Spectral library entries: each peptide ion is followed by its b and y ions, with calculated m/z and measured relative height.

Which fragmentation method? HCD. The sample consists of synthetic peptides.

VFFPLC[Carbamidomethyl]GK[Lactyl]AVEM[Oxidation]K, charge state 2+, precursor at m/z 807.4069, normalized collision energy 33
mz=147.113 int=16 <y1>
mz=247.144 int=100 <b2>
mz=294.148 int=19 <y2>
mz=394.213 int=7 <b3>
mz=423.191 int=11 <y3>
mz=491.265 int=4 <b4>
mz=522.259 int=9 <y4>
mz=593.296 int=18 <y5>
mz=793.412 int=21 <y6>
mz=850.434 int=21 <y7>

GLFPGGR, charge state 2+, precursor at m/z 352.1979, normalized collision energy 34
mz=171.113 int=8 <b2>
mz=175.119 int=13 <y1>
mz=193.611 int=32 <y4^2>
mz=232.140 int=3 <y2>
mz=267.145 int=1 <y5^2>
mz=289.162 int=29 <y3>
mz=318.181 int=1 <b3>
mz=386.215 int=100 <y4>
mz=533.283 int=18 <y5>

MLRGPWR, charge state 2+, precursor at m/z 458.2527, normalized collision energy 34
mz=175.119 int=1 <y1>
mz=245.132 int=1 <b2>
mz=458.251 int=100 <y3>
mz=458.254 int=100 <b4>

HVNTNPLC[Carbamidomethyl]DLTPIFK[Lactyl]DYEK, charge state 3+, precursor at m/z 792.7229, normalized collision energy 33
mz=147.113 int=10 <y1>
mz=237.135 int=19 <b2>
mz=276.155 int=3 <y2>
mz=283.638 int=13 <b5^2>
mz=332.164 int=26 <b6^2>
mz=351.178 int=5 <b3>
mz=388.706 int=11 <b7^2>
mz=439.219 int=11 <y3>
mz=451.219 int=1 <y6^2>
mz=452.225 int=6 <b4>
mz=468.721 int=4 <b8^2>
mz=554.246 int=16 <y4>
mz=556.287 int=19 <y8^2>
mz=566.268 int=90 <b5>
mz=606.811 int=4 <y9^2>
mz=663.321 int=4 <b6>
mz=754.362 int=18 <y5>
mz=776.405 int=31 <b7>
mz=901.430 int=49 <y6>
mz=1014.514 int=14 <y7>
mz=1111.567 int=100 <y8>
mz=1212.615 int=20 <y9>
mz=1325.699 int=3 <y10>
mz=1362.647 int=3 <b12>
mz=1440.726 int=3 <y11>

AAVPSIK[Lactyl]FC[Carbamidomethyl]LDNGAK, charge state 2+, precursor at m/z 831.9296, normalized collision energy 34
mz=143.081 int=58 <b2>
mz=147.113 int=35 <y1>
mz=218.150 int=14 <y2>
mz=242.150 int=37 <b3>
mz=275.171 int=25 <y3>
mz=339.203 int=5 <b4>
mz=389.214 int=100 <y4>
mz=426.235 int=4 <b5>
mz=504.241 int=56 <y5>
mz=617.325 int=44 <y6>

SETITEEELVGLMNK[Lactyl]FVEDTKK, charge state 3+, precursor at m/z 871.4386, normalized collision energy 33
mz=147.113 int=24 <y1>
mz=217.082 int=100 <b2>
mz=275.208 int=7 <y2>
mz=318.130 int=79 <b3>
mz=376.255 int=14 <y3>
mz=491.282 int=21 <y4>
mz=620.325 int=27 <y5>
mz=656.334 int=6 <y10^2>
mz=712.876 int=5 <y11^2>
mz=719.393 int=24 <y6>
mz=741.387 int=10 <y12^2>
mz=790.921 int=10 <y13^2>
mz=847.463 int=6 <y14^2>
mz=866.462 int=34 <y7>
mz=911.985 int=7 <y15^2>
mz=1041.027 int=5 <y17^2>
mz=1066.578 int=16 <y8>
mz=1091.551 int=15 <y18^2>
mz=1180.621 int=44 <y9>
mz=1311.661 int=48 <y10>
mz=1424.745 int=16 <y11>
mz=1481.767 int=94 <y12>
mz=1580.835 int=26 <y13>
mz=1693.919 int=6 <y14>

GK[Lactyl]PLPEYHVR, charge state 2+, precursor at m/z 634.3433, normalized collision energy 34
mz=175.119 int=23 <y1>
mz=258.145 int=31 <b2>
mz=274.187 int=2 <y2>
mz=355.198 int=4 <b3>
mz=400.706 int=19 <y6^2>
mz=411.246 int=2 <y3>
mz=457.248 int=6 <y7^2>
mz=574.310 int=8 <y4>
mz=703.352 int=4 <y5>
mz=800.405 int=69 <y6>
mz=913.489 int=7 <y7>
mz=1010.542 int=100 <y8>

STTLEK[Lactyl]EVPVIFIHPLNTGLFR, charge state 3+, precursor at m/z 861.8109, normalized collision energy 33
mz=175.119 int=13 <y1>
mz=189.087 int=2 <b2>
mz=290.135 int=10 <b3>
mz=322.187 int=1 <y2>
mz=403.219 int=4 <b4>
mz=459.264 int=2 <y8^2>
mz=527.793 int=9 <y9^2>
mz=529.274 int=2 <b9^2>
mz=532.261 int=4 <b5>
mz=584.335 int=2 <y10^2>
mz=657.870 int=10 <y11^2>
mz=714.411 int=12 <y12^2>
mz=812.472 int=56 <y14^2>
mz=820.468 int=4 <y7>
mz=862.006 int=14 <y15^2>
mz=917.520 int=100 <y8>
mz=926.528 int=8 <y16^2>
mz=1026.586 int=12 <y17^2>
mz=1054.579 int=64 <y9>
mz=1091.107 int=5 <y18^2>
mz=1167.663 int=20 <y10>
mz=1314.732 int=31 <y11>
mz=1427.816 int=13 <y12>
mz=1526.884 int=4 <y13>
mz=1623.937 int=36 <y14>
mz=1723.005 int=2 <y15>

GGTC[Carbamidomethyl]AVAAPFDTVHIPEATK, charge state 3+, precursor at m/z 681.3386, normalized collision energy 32
mz=115.050 int=8 <b2>
mz=147.113 int=70 <y1>
mz=216.098 int=28 <b3>
mz=319.198 int=20 <y3>
mz=329.692 int=9 <y6^2>
mz=376.129 int=18 <b4>
mz=398.222 int=13 <y7^2>
mz=447.166 int=14 <b5>
mz=498.280 int=25 <y9^2>
mz=545.293 int=79 <y5>
mz=555.793 int=18 <y10^2>
mz=629.327 int=12 <y11^2>
mz=658.377 int=37 <y6>
mz=677.854 int=100 <y12^2>
mz=688.308 int=1 <b8>
mz=713.372 int=41 <y13^2>
mz=748.891 int=44 <y14^2>
mz=795.436 int=30 <y7>
mz=798.425 int=23 <y15^2>
mz=833.944 int=16 <y16^2>
mz=894.504 int=4 <y8>
mz=995.552 int=18 <y9>
mz=1110.579 int=3 <y10>
mz=1257.647 int=4 <y11>
mz=1354.700 int=27 <y12>
mz=1496.774 int=2 <y14>

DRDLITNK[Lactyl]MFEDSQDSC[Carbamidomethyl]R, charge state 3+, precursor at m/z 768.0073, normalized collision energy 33
mz=175.119 int=100 <y1>
mz=500.246 int=20 <b4>
mz=514.772 int=92 <b8^2>
mz=613.330 int=48 <b5>
mz=828.421 int=38 <b7>
mz=1028.537 int=58 <b8>
mz=1159.578 int=38 <b9>

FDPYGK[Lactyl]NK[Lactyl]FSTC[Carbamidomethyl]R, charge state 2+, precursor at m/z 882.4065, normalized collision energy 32
mz=175.119 int=23 <y1>
mz=263.103 int=14 <b2>
mz=360.155 int=9 <b3>
mz=436.197 int=3 <y3>
mz=523.219 int=58 <b4>
mz=547.761 int=1 <b8^2>
mz=580.240 int=7 <b5>
mz=621.295 int=8 <b9^2>
mz=621.301 int=3 <y9^2>
mz=670.298 int=1 <y5>
mz=780.356 int=7 <b6>
mz=808.872 int=7 <y12^2>
mz=894.399 int=3 <b7>
mz=1094.515 int=4 <b8>
mz=1241.584 int=100 <b9>
mz=1241.594 int=16 <y9>

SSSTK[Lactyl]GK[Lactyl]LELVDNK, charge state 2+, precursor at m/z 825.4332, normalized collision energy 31
mz=147.113 int=19 <y1>
mz=175.071 int=20 <b2>
mz=261.156 int=66 <y2>
mz=262.103 int=5 <b3>
mz=363.151 int=5 <b4>
mz=376.183 int=73 <y3>
mz=475.251 int=57 <y4>
mz=515.793 int=1 <y8^2>
mz=563.267 int=7 <b5>
mz=588.335 int=33 <y5>
mz=620.289 int=1 <b6>
mz=644.361 int=7 <y10^2>
mz=694.885 int=5 <y11^2>
mz=717.378 int=34 <y6>
mz=738.401 int=7 <y12^2>
mz=820.405 int=5 <b7>
mz=830.462 int=50 <y7>
mz=933.489 int=1 <b8>
mz=1030.578 int=25 <y8>
mz=1062.531 int=7 <b9>
mz=1087.599 int=100 <y9>
mz=1175.615 int=1 <b10>
mz=1287.715 int=18 <y10>
mz=1388.763 int=4 <y11>
mz=1475.795 int=1 <y12>
mz=1562.827 int=1 <y13>